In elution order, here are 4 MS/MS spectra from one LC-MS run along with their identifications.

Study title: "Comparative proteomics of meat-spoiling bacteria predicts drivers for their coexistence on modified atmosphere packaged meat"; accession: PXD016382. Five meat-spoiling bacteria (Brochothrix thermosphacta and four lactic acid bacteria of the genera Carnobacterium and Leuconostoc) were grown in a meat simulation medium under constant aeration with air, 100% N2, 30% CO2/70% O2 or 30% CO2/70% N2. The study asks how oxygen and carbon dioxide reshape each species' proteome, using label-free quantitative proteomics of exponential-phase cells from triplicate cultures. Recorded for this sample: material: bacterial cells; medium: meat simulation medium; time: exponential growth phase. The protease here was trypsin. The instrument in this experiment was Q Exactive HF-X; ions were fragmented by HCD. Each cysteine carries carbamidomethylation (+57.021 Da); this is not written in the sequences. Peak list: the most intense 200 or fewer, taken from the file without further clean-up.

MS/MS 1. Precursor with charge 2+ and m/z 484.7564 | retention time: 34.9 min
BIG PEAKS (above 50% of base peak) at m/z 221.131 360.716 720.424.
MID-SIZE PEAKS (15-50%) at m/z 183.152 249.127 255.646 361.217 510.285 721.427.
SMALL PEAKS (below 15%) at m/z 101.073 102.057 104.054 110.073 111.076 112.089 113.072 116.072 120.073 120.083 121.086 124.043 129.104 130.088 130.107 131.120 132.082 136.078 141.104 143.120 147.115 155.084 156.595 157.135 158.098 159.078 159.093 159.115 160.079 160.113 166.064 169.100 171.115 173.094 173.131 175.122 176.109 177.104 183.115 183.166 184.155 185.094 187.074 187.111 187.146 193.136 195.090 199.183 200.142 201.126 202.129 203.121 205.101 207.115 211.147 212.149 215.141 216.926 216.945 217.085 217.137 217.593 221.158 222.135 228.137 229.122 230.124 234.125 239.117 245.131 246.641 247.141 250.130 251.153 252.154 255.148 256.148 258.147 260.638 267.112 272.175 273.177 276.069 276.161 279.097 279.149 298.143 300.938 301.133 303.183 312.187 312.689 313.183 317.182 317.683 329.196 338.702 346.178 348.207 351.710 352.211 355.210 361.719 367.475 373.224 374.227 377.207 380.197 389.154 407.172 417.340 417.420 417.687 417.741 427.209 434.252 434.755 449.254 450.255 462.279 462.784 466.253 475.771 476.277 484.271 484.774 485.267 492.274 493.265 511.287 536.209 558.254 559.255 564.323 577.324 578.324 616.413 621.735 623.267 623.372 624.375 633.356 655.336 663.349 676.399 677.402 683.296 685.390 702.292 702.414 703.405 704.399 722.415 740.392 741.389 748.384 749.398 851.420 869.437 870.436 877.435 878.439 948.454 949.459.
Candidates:
* VEYSLTEK, 90%
Molecular formula: C43H69N9O16; Residues whose order the peaks leave open: S4-L5
Annotated peaks:
* 201.126 = a2
* 129.104 = y1-H2O
* 740.392 = y6
* 136.078 = immonium Y
* 229.122 = b2
* 147.115 = y1
* 130.088 = y1-NH3
* 869.437 = y7
* 741.389 = y6 isotope
* 102.057 = immonium E
* 377.207 = y3
* 577.324 = y5
* 851.420 = y7-H2O
* 870.436 = y7 isotope
* 202.129 = a2 isotope
* 258.147 = y2-H2O
* 230.124 = b2 isotope
* 578.324 = y5 isotope
* 276.161 = y2
* 130.107 = y1-H2O isotope
Looks chimeric with: TFPIHTPR, charge 2, m/z 484.78; its peaks: y1 175.122, b2 249.127, y2 272.175, b3 346.178, y3 373.224, y4 510.285, y5 623.372, y6 720.424

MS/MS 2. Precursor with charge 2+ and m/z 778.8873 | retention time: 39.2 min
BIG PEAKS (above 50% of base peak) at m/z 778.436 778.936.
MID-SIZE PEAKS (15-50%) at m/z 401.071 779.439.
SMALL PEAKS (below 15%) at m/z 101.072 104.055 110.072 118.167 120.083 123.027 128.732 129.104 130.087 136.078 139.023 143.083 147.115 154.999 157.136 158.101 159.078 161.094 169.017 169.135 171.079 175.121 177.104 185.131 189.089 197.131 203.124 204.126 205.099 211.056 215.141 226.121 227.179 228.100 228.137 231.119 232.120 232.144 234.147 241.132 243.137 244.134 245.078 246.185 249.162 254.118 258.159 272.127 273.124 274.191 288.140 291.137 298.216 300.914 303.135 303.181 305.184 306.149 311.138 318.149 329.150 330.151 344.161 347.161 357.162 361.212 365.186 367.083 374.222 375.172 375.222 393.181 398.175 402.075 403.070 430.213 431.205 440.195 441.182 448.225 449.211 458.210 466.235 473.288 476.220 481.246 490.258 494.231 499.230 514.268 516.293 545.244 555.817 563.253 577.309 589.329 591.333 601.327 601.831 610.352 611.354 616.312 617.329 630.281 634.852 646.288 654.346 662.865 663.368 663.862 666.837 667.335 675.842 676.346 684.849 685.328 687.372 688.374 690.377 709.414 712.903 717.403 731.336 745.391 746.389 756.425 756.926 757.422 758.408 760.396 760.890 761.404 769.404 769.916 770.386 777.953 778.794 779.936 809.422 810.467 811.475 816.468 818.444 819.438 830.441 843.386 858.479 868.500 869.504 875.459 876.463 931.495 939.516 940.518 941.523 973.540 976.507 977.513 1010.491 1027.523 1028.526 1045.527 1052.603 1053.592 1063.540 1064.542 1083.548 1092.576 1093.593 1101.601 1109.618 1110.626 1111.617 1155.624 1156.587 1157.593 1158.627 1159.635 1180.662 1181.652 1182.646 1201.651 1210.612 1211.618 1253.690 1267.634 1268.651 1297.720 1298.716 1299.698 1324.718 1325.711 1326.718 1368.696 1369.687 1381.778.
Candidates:
* TSTGFSTGGATVEDVK, 99%
Molecular formula: C65H105N17O27; Residues whose order the peaks leave open: T1-S2, G9-A10
Annotated peaks:
* 1063.540 = y11
* 875.459 = y9
* 976.507 = y10
* 1064.542 = y11 isotope
* 120.083 = immonium F
* 1267.634 = y13
* 147.115 = y1
* 818.444 = y8
* 490.258 = y4
* 246.185 = y2
* 329.150 = b4-H2O
* 1210.612 = y12
* 189.089 = b2
* 476.220 = b5-H2O
* 876.463 = y9 isotope
* 272.127 = b3-H2O
* 690.377 = y6
* 977.513 = y10 isotope
* 171.079 = b2-H2O
* 306.149 = internal TGF
* 466.235 = a5
* 288.140 = internal TGF-H2O
* 129.104 = y1-H2O
* 161.094 = a2
* 675.842 = y14-H2O^2+
* 361.212 = y3
* 494.231 = b5
* 589.329 = y5
* 347.161 = b4
* 130.087 = y1-NH3
* 330.151 = b4-H2O isotope
* 393.181 = internal STGF
* 676.346 = y14-H2O^2+ isotope
* 1211.618 = y12 isotope
* 684.849 = y14^2+
* 1045.527 = y11-H2O
* 303.135 = internal STGG
* 563.253 = b6-H2O
Looks chimeric with: TRPVETLAPGVMQR, charge 2, m/z 777.94; its peaks: y1 175.121, b2 258.159, y2 303.181, y6 687.372, y7 758.408, b8 868.500, y12 1297.720

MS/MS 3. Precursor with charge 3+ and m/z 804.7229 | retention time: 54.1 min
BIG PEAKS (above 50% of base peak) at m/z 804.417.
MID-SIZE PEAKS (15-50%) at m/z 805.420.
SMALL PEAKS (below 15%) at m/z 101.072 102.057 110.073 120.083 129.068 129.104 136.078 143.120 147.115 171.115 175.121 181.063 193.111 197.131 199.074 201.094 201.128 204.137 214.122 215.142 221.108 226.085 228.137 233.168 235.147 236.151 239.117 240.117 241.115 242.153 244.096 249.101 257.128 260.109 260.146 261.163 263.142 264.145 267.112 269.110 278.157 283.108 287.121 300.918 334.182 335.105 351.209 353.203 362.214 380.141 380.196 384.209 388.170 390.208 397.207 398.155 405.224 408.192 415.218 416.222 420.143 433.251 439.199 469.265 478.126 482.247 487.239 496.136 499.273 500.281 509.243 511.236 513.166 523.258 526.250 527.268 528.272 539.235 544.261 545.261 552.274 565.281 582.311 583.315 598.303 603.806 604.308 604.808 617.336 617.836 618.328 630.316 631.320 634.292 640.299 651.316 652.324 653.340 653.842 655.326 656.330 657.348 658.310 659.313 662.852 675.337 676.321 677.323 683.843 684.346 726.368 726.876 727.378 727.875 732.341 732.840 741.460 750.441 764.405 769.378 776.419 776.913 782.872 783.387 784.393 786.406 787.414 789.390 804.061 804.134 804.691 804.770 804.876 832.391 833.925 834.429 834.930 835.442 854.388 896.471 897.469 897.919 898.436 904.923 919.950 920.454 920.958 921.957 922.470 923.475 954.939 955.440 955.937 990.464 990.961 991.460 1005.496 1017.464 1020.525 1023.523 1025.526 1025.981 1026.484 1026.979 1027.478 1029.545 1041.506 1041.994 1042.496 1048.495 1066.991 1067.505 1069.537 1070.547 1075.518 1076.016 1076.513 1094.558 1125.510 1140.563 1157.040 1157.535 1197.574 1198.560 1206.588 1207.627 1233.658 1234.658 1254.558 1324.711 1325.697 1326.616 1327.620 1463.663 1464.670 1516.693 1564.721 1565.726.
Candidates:
* VYVAANMVTHEGDEIGAGEFFR, 99%
Molecular formula: C107H158N28O34S; Residues whose order the peaks leave open: none
Annotated peaks:
* 235.147 = a2
* 263.142 = b2
* 136.078 = immonium Y
* 110.073 = immonium H
* 783.387 = y7
* 1026.484 = y19^2+ isotope
* 1075.518 = y20^2+
* 1025.981 = y19^2+
* 1076.016 = y20^2+ isotope
* 362.214 = b3
* 990.464 = y18^2+
* 784.393 = y7 isotope
* 655.326 = y5
* 1197.574 = y11
* 990.961 = y18^2+ isotope
* 120.083 = immonium F
* 955.440 = y17^2+ isotope
* 1076.513 = y20^2+ 2nd isotope
* 1069.537 = b10-NH3
* 1326.616 = y12
* 1564.721 = y14
* 1026.979 = y19^2+ 2nd isotope
* 954.939 = y17^2+
* 896.471 = y8
* 732.341 = y13^2+
* 726.368 = y6
* 1025.526 = y9
* 264.145 = b2 isotope
* 175.121 = y1
* 782.872 = y14^2+
* 236.151 = a2 isotope
* 1198.560 = b11-NH3
* 1463.663 = y13
* 242.153 = internal VAA
* 832.391 = y15^2+
* 469.265 = y3
* 991.460 = y18^2+ 2nd isotope
* 102.057 = immonium E
* 1070.547 = b10-NH3 isotope
* 1565.726 = y14 isotope
* 1066.991 = y20-NH3^2+
* 1017.464 = y19-NH3^2+
* 732.840 = y13^2+ isotope
* 1157.040 = y21^2+
* 1206.588 = prec^2+
* 334.182 = internal YVA
* 897.469 = y8 isotope
* 1157.535 = y21^2+ isotope
* 433.251 = b4
* 598.303 = y4
* 1464.670 = y13 isotope
* 388.170 = internal AANM
* 656.330 = y5 isotope
* 1140.563 = y10
* 1327.620 = y12 isotope
* 1027.478 = y19^2+ 3rd isotope
* 257.128 = internal AAN
* 618.328 = b6
* 955.937 = y17^2+ 2nd isotope
* 1516.693 = b14
* 897.919 = y16^2+

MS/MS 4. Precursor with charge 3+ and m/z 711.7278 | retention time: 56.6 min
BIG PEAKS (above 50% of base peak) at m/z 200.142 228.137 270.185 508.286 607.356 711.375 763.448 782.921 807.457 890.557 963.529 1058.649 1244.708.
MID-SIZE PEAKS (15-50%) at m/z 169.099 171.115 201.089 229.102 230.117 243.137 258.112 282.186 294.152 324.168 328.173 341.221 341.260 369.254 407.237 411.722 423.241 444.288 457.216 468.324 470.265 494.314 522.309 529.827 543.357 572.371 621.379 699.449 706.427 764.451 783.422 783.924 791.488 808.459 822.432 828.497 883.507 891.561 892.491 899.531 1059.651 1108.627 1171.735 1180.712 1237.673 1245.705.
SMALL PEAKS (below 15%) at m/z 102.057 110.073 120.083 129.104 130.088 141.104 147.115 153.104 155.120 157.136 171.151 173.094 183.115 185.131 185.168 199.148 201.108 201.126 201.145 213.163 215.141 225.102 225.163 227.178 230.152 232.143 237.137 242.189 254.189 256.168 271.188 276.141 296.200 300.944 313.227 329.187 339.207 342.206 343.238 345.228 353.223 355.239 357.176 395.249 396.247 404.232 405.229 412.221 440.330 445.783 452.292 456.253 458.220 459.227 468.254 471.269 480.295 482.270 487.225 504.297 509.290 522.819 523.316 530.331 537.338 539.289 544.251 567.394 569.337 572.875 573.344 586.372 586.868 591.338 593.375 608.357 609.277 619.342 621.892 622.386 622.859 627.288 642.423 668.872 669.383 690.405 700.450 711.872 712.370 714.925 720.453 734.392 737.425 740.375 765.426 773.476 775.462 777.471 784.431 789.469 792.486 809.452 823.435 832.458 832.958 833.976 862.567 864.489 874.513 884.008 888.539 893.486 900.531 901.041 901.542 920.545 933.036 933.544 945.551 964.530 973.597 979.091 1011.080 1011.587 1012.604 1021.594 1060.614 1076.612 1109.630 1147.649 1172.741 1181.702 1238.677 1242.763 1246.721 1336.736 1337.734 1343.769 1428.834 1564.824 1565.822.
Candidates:
* NLIEVPMVESTIPHEVIGR, 99%
Molecular formula: C94H157N25O29S; Residues whose order the peaks leave open: N1-L2, P13-H14, E15-V16, G18-R19
Annotated peaks:
* 807.457 = y7
* 200.142 = a2
* 782.921 = y14^2+
* 228.137 = b2
* 783.422 = y14^2+ isotope
* 341.221 = b3
* 808.459 = y7 isotope
* 470.265 = b4
* 1237.673 = y11
* 328.173 = internal VPM
* 457.216 = internal EVPM
* 1108.627 = y10
* 783.924 = y14^2+ 2nd isotope
* 1238.677 = y11 isotope
* 920.545 = y8
* 1336.736 = y12
* 102.057 = immonium E
* 1021.594 = y9
* 232.143 = y2
* 1109.630 = y10 isotope
* 668.872 = y12^2+
* 342.206 = internal IEV
* 110.073 = immonium H
* 832.458 = y15^2+
* 1564.824 = y14
* 832.958 = y15^2+ isotope
* 573.344 = y5
* 345.228 = y3
* 569.337 = b5
* 404.232 = y7^2+
* 734.392 = y13^2+
* 458.220 = internal EVPM isotope
* 313.227 = a3
* 1337.734 = y12 isotope
* 784.431 = y14^2+ 3rd isotope
* 1565.822 = y14 isotope
* 619.342 = y11^2+
* 471.269 = b4 isotope
* 544.251 = internal PMVES
Looks chimeric with: LGVVVVSHVPAIAEGVVTLM(+15.99)K, charge 3, m/z 712.09; its peaks: y1 147.115, b2 171.115, b3 270.185, y2 294.152, b4 369.254, y3 407.237, b5 468.324, y4 508.286, b6 567.394, y5 607.356, y6 706.427, y7 763.448, b8 791.488, b9 890.557, y8 892.491, y9 963.529, b11 1058.649, y10 1076.612, y11 1147.649, b12 1171.735, y12 1244.708, y13 1343.769, b15 1428.834